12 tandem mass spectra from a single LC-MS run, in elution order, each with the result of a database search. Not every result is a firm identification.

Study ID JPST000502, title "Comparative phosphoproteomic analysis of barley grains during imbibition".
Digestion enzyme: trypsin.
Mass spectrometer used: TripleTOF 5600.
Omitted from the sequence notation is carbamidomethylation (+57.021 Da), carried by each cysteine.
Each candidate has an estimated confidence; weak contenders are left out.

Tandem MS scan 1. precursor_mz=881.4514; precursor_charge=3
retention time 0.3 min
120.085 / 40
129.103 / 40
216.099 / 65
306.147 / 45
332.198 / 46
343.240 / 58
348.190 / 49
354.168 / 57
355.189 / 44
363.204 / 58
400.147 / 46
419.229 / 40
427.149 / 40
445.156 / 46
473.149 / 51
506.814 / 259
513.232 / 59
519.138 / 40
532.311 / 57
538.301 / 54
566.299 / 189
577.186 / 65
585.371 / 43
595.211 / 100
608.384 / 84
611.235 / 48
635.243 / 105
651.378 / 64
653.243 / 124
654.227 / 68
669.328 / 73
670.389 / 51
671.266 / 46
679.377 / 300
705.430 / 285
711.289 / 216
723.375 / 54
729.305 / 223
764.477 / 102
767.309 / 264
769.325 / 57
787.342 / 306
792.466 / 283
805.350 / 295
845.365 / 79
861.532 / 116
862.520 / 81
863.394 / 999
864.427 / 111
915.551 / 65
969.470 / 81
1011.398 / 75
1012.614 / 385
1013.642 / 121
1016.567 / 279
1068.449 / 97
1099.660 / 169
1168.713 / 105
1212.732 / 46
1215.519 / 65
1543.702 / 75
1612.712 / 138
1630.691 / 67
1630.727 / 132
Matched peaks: {"y3": 343.240, "y6": 608.384, "y7": 705.430, "y9": 915.551, "y10": 1012.614, "y10++": 506.814, "y11": 1099.660, "y12": 1212.732, "b5": 654.227, "b6": 767.309, "b9": 1068.449, "b10": 1215.519, "b13": 1543.702, "b14": 1630.727, "b17++": 969.470, "y1-H2O": 129.103, "b6-H3PO4": 669.328, "b13-H3PO4++": 723.375, "b14-H2O": 1612.712, "internal PPPA": 363.204}
Best candidate: RSQS[+79.9663]DIPFGFSQLSPPLPPPAPVK (about even) / RS[+79.9663]QSDIPFGFSQLSPPLPPPAPVK (about even)

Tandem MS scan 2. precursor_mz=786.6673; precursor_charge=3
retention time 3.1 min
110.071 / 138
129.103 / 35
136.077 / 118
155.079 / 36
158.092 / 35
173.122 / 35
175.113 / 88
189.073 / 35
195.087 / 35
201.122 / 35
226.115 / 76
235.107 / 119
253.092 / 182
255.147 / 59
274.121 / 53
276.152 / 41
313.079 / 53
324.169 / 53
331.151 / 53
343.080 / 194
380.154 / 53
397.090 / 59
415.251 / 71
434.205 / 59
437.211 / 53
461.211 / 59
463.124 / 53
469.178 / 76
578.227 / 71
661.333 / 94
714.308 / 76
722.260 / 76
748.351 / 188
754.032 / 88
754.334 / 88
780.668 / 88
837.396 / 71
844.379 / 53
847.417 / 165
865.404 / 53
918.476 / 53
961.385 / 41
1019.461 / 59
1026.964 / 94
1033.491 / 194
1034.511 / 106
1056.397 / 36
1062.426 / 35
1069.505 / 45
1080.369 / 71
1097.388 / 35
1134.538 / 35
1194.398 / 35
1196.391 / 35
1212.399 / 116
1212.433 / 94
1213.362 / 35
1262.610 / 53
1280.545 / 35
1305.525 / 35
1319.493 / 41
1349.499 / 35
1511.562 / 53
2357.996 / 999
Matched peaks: {"y2": 276.152, "y5": 661.333, "y6": 748.351, "y7": 847.417, "y8": 918.476, "y9": 1033.491, "b2": 253.092, "b10": 1097.388, "b11": 1212.399, "b14": 1511.562, "y1-H2O": 129.103, "b11-H2O": 1194.398, "precursor-H2O+++": 780.668, "immonium H": 110.071}
Best candidate: DHSEHDSDSSDIDAVSHFTEK (highly likely)
Precursor mass error: +5.1 ppm; Explained intensity: 26%; Residues the ladder does not order: D1-H2, S3-S10, H17-T19, E20-K21

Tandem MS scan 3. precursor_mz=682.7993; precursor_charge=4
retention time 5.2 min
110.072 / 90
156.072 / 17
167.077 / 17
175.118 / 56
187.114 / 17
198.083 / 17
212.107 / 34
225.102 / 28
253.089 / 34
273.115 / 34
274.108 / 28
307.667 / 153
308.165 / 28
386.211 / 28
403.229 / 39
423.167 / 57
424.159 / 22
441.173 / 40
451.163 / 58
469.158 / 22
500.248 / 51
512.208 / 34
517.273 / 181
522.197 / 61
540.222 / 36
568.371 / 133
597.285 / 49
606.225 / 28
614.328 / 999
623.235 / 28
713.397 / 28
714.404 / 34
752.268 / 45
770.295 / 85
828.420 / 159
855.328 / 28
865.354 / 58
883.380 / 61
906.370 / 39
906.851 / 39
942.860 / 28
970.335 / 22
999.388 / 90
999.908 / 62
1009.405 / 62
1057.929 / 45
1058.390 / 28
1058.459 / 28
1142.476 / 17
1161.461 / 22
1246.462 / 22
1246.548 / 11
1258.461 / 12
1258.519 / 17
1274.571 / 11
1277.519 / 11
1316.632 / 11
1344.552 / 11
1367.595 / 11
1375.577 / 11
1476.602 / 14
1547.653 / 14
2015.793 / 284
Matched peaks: {"y1": 175.118, "y3": 403.229, "y4": 517.273, "y5": 614.328, "y5++": 307.667, "y6": 713.397, "y7": 828.420, "b7": 770.295, "b8": 883.380, "b10": 1161.461, "b18": 2015.793, "b19++": 1057.929, "b23++": 1277.519, "y2-NH3": 273.115, "y3-NH3": 386.211, "y4-NH3": 500.248, "b4-H2O": 451.163, "b5-H2O": 522.197, "b6-H2O": 623.235, "b8-H2O": 865.354, "b16-H2O++": 906.370, "b16-NH3++": 906.851, "b18-H2O++": 999.388, "immonium H": 110.072}
Best candidate: EDSHATEIYDDHQSNSADVPNLDR (highly likely)
Precursor mass error: +1.3 ppm; Explained intensity: 70%; Residues the ladder does not order: E1-E7, Y9-D10, D11-A17, L22-D23

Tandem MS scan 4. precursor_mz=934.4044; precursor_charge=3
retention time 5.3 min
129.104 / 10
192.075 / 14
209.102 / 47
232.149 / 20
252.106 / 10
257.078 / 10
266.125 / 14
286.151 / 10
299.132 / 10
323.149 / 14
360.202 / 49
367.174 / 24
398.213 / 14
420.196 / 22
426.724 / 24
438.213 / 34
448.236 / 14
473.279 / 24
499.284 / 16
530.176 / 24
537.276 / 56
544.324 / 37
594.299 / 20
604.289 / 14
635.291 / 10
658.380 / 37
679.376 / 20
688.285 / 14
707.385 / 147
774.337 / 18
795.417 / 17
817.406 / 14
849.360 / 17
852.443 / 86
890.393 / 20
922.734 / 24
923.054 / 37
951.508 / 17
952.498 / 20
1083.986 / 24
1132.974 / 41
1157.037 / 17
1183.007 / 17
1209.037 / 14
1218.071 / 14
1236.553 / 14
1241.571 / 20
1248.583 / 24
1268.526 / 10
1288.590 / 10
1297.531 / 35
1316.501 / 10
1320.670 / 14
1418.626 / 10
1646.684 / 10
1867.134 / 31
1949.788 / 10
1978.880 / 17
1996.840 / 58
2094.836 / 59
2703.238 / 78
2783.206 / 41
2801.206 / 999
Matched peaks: {"y4": 360.202, "y5": 473.279, "y6": 544.324, "y8": 795.417, "y8++": 398.213, "y9": 852.443, "y9++": 426.724, "y10": 951.508, "y14": 1418.626, "y20": 2094.836, "y22++": 1132.974, "y25++": 1268.526, "b2": 209.102, "b3": 266.125, "b4": 367.174, "b5": 438.213, "b6": 537.276, "b7": 594.299, "b8": 707.385, "b13": 1236.553, "b19": 1949.788, "y3-NH3": 286.151, "y15-H2O++": 774.337, "y17-H3PO4++": 849.360, "y20-H3PO4": 1996.840, "y22-H3PO4++": 1083.986, "b5-H2O": 420.196, "precursor": 2801.206, "internal HNA": 323.149, "internal PSDDD": 530.176}
Best candidate: AHGTAVGLPSDDDM[+15.9949]GNS[+79.9663]EVGHNALGAGR (almost certain)
Precursor mass error: +1.5 ppm; Explained intensity: 74%; Residues the ladder does not order: A1-H2, P9-D13, G15-E18, H21-N22, G25-R28

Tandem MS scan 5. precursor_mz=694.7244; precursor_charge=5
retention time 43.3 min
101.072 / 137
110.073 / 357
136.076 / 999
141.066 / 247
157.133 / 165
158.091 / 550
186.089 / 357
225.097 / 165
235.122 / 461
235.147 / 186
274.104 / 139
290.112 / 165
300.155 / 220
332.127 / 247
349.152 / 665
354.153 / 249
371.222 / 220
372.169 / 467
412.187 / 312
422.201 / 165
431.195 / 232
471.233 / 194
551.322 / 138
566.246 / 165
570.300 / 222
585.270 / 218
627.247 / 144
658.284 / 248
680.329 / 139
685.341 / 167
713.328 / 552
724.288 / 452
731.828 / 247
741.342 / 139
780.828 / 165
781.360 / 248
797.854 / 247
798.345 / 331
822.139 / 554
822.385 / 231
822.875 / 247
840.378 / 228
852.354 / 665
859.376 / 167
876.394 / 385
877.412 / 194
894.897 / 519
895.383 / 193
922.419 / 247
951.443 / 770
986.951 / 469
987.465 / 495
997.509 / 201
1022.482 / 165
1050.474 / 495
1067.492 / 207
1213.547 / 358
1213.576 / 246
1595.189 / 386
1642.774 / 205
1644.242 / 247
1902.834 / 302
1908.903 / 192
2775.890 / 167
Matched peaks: {"y5": 570.300, "y9++": 566.246, "y12++": 780.828, "y14++": 894.897, "y15++": 951.443, "y16++": 986.951, "y28++": 1642.774, "b2": 186.089, "b3": 349.152, "y16-CH4SO": 1908.903, "b3-NH3": 332.127, "b4-NH3": 431.195, "b10-NH3": 1067.492, "a2": 158.091, "internal SAD": 274.104, "internal ALD": 300.155, "immonium Q": 101.072, "immonium H": 110.073, "immonium Y": 136.076}
Best candidate: NAYVVPHSESADQVALDIEYHHNM[+15.9949]YASHQK (highly likely)
Precursor mass error: +1.8 ppm; Explained intensity: 35%; Residues the ladder does not order: N1-A2, V4-V14, D17-I18, E19-H21, H22-Y25, A26-K30

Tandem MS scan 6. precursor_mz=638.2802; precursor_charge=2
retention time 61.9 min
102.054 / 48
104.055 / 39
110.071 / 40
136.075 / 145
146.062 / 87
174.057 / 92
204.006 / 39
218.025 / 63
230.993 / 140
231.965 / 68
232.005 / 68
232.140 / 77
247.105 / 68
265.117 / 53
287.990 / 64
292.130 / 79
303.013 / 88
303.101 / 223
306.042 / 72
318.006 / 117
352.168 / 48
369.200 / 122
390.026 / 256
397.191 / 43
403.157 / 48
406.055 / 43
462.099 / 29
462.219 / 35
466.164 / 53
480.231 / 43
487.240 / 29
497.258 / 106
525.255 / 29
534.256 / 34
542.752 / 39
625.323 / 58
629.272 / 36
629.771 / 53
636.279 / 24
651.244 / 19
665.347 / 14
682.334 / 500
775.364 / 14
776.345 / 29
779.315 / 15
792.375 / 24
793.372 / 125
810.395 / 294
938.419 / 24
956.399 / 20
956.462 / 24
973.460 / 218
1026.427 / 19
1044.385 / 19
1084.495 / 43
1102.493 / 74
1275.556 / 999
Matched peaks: {"y2": 232.140, "y3": 369.200, "y4": 497.258, "y6": 682.334, "y7": 810.395, "y8": 973.460, "y9": 1102.493, "b1": 174.057, "b2": 303.101, "b3": 466.164, "b5": 651.244, "y4-NH3": 480.231, "y7-NH3": 793.372, "y7-NH3++": 397.191, "y9-H2O": 1084.495, "y9-H2O++": 542.752, "a1": 146.062, "precursor-H2O++": 629.272, "precursor-NH3++": 629.771, "precursor": 1275.556, "internal YQ": 292.130, "immonium E": 102.054, "immonium H": 110.071, "immonium Y": 136.075}
Best candidate: [+42.0106]-MEYQGQQHGR (almost certain)
Precursor mass error: -0.3 ppm; Explained intensity: 67%; Residues the ladder does not order: G9-R10

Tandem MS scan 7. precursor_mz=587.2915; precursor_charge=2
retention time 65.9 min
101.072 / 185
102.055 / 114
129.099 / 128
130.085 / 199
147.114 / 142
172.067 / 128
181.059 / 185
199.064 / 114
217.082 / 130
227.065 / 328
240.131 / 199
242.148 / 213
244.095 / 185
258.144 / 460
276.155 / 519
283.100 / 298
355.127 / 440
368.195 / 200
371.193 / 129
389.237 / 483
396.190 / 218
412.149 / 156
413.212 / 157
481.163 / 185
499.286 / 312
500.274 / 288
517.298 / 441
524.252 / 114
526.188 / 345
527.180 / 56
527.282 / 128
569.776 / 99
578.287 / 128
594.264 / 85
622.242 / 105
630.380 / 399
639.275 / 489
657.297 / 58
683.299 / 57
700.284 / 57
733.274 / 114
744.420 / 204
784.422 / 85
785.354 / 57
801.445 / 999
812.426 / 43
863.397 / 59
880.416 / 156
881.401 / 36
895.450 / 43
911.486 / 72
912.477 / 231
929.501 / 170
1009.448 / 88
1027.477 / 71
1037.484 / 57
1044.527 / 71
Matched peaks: {"y1": 147.114, "y2": 276.155, "y3": 389.237, "y4": 517.298, "y5": 630.380, "y6": 744.420, "y7": 801.445, "y8": 929.501, "y9": 1044.527, "b7": 785.354, "b9": 1027.477, "y1-NH3": 130.085, "y2-H2O": 258.144, "y4-H2O": 499.286, "y4-NH3": 500.274, "y7-NH3": 784.422, "y8-H2O": 911.486, "y8-NH3": 912.477, "b2-H2O": 227.065, "b3-H2O": 355.127, "b4-H2O": 412.149, "b5-H2O": 526.188, "b5-NH3": 527.180, "b6-H2O": 639.275, "b8-H2O": 880.416, "b8-NH3": 881.401, "b9-H2O": 1009.448, "a1": 102.055, "a2": 217.082, "precursor-H2O++": 578.287, "internal IQ": 242.148, "internal QIE": 371.193, "internal QGNI": 413.212, "immonium Q": 101.072}
Best candidate: EDQGNIQIEK (almost certain)
Precursor mass error: +1.0 ppm; Explained intensity: 75%; Residues the ladder does not order: none

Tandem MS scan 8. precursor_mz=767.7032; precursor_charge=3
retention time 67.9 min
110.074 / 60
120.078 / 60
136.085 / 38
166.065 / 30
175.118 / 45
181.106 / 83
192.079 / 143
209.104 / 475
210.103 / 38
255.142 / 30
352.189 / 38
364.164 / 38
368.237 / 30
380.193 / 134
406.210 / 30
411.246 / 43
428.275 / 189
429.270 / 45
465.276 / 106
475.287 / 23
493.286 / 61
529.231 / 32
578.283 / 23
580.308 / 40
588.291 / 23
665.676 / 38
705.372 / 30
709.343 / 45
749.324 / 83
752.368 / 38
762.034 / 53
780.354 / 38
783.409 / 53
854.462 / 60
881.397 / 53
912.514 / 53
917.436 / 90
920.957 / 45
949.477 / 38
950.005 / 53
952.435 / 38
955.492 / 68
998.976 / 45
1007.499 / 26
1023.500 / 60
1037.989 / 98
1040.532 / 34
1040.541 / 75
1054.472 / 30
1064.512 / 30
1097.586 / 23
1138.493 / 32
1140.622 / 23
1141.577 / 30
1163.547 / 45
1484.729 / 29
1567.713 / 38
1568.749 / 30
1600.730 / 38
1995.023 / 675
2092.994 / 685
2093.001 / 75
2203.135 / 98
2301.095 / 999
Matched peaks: {"y1": 175.118, "y3": 428.275, "y6": 780.354, "y7": 881.397, "y8": 952.435, "y9": 1138.493, "y13": 1600.730, "y19": 2092.994, "b2": 209.104, "b7": 588.291, "b10": 917.436, "b11": 1064.512, "y3-NH3": 411.246, "y7-H3PO4": 783.409, "y8-H3PO4": 854.462, "y9-H3PO4": 1040.541, "y18-H3PO4++": 949.477, "y19-H3PO4": 1995.023, "y19-H2O++": 1037.989, "b15-H2O++": 752.368, "a2": 181.106, "precursor-NH3+++": 762.034, "precursor": 2301.095, "internal PGGPA": 380.193}
Best candidate: AHPGGPALSEFVWATGNT[+79.9663]PRR (highly likely)
Precursor mass error: +1.1 ppm; Explained intensity: 69%; Residues the ladder does not order: A1-H2, P3-A7, S9-E10, G16-T18, P19-R20

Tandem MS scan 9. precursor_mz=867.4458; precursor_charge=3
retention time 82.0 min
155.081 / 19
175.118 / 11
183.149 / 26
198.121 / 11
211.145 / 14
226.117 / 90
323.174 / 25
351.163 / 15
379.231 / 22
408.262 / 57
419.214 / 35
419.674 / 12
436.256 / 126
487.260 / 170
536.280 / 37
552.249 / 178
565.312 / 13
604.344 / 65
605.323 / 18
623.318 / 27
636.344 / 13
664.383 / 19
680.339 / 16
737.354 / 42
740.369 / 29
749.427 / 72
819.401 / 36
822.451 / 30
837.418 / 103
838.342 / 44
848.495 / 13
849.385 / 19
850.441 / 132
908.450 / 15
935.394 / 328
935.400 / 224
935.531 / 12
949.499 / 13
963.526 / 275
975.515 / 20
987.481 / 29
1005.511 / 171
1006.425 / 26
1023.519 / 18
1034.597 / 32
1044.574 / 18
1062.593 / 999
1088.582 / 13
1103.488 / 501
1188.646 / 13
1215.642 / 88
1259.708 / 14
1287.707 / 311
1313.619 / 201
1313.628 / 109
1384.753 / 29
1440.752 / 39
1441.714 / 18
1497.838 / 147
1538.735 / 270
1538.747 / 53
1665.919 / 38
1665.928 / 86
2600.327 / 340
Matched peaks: {"y1": 175.118, "y4": 487.260, "y7": 838.342, "y7++": 419.674, "y8": 935.400, "y9": 1006.425, "y10": 1103.488, "y10++": 552.249, "y12": 1313.628, "y15": 1538.735, "y16++": 819.401, "b5": 536.280, "b6": 623.318, "b7": 680.339, "b8": 737.354, "b9": 850.441, "b10": 963.526, "b11": 1062.593, "b14": 1287.707, "b15": 1384.753, "b16": 1497.838, "b16++": 749.427, "b18": 1665.928, "y7-H3PO4": 740.369, "y8-H3PO4": 837.418, "y8-H3PO4++": 419.214, "y9-H3PO4": 908.450, "y10-H3PO4": 1005.511, "y12-H3PO4": 1215.642, "y15-H3PO4": 1440.752, "b11-H2O": 1044.574, "a10": 935.531, "a11": 1034.597, "a14": 1259.708, "precursor": 2600.327, "internal PG": 155.081, "internal PL-CO": 183.149, "internal PL": 211.145, "internal PGA": 226.117, "internal PGAP": 323.174, "internal APLP": 379.231, "internal PGAPL": 436.256}
Best candidate: VDALHSGGILVPGAPLPAPPSS[+79.9663]PSQR (highly likely) / VDALHSGGILVPGAPLPAPPS[+79.9663]SPSQR (less likely)
Precursor mass error: -0.1 ppm; Explained intensity: 83%; Residues the ladder does not order: V1-H5, P12-A14, P20-S22, P23-Q25

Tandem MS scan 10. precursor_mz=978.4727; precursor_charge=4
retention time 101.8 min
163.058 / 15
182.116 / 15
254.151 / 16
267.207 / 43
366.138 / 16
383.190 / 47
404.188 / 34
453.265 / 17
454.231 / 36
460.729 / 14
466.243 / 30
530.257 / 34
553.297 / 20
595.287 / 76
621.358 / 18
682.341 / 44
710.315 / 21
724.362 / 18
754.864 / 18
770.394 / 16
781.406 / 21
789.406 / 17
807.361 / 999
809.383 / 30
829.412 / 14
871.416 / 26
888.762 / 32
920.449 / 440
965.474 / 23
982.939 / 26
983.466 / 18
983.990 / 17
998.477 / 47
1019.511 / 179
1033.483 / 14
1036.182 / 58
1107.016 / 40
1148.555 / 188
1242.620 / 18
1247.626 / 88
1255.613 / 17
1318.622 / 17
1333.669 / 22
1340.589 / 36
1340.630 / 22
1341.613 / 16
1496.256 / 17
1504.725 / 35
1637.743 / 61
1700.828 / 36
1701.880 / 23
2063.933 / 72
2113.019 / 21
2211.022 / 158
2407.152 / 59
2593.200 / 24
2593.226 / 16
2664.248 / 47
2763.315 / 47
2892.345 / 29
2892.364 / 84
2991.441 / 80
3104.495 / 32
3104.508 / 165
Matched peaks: {"y4": 466.243, "y5": 595.287, "y6": 710.315, "y7": 807.361, "y7++": 404.188, "y8": 920.449, "y8++": 460.729, "y9": 1019.511, "y10": 1148.555, "y11": 1247.626, "y13++": 724.362, "y14": 1504.725, "y16": 1700.828, "b4": 453.265, "b6": 621.358, "b12": 1340.630, "b14++": 754.864, "b15": 1637.743, "b18++": 982.939, "b19": 2063.933, "b20": 2211.022, "b22": 2407.152, "b24": 2593.200, "b25": 2664.248, "b25+++": 888.762, "b26": 2763.315, "b27": 2892.364, "b28": 2991.441, "b29": 3104.508, "y18-NH3++": 965.474, "b12-H3PO4": 1242.620, "b15-H3PO4++": 770.394, "b20-H3PO4": 2113.019, "internal PVG": 254.151, "internal PVGE": 383.190, "internal PVGEA": 454.231, "internal PVGEAV": 553.297}
Best candidate: RQPAPAPSRS[+79.9663]PDPAEPTEVFPVGEAVEVLPDEGAYR (more likely than not) / RQPAPAPS[+79.9663]RSPDPAEPTEVFPVGEAVEVLPDEGAYR (less likely)

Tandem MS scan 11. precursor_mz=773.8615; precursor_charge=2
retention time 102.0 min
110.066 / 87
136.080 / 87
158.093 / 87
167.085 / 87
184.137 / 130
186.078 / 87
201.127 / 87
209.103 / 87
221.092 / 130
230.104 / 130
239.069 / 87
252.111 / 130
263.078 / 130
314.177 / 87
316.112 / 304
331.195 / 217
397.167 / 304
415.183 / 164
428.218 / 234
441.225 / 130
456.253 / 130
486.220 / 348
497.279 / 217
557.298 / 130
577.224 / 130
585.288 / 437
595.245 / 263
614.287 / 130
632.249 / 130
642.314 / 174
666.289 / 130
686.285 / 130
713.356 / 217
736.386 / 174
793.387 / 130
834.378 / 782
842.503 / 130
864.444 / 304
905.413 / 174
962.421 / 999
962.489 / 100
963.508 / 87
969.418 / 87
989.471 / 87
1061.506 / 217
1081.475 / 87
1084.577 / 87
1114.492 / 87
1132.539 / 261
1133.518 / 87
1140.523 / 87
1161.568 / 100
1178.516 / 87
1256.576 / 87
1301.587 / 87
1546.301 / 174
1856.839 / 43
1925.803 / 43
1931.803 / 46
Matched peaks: {"y3": 331.195, "y5": 595.245, "y6": 666.289, "y8": 834.378, "y9": 905.413, "y10": 962.421, "y11": 1061.506, "y12": 1132.539, "b3": 316.112, "b4": 415.183, "b5": 486.220, "b6": 585.288, "b7": 642.314, "b8": 713.356, "y5-H3PO4": 497.279, "y8-H3PO4": 736.386, "y10-H3PO4": 864.444, "y11-H3PO4": 963.508, "b4-H2O": 397.167}
Best candidate: EGEVAVGAPAAPS[+79.9663]PSK (highly likely) / EGEVAVGAPAAPSPS[+79.9663]K (less likely)
Precursor mass error: +0.5 ppm; Explained intensity: 58%; Residues the ladder does not order: E1-E3, P9-A10, P12-S13, P14-K16

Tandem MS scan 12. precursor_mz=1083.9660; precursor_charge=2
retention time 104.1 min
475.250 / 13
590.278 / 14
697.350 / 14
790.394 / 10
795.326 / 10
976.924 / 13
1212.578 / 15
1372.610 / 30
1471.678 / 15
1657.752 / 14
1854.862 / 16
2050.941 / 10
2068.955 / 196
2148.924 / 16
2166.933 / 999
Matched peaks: {"y4": 475.250, "y5": 590.278, "y7": 790.394, "y11": 1212.578, "y12": 1372.610, "y13": 1471.678, "y15": 1657.752, "y17++": 976.924, "b7": 795.326, "y17-H3PO4": 1854.862, "b7-H3PO4": 697.350, "precursor": 2166.933}
Best candidate: VDS[+79.9663]KGEVCGTTYTVDEQAK (highly likely)
Precursor mass error: -0.6 ppm; Explained intensity: 84%; Residues the ladder does not order: V1-D2, S3-K4, G5-E6, G9-Y12, T13-V14, E16-K19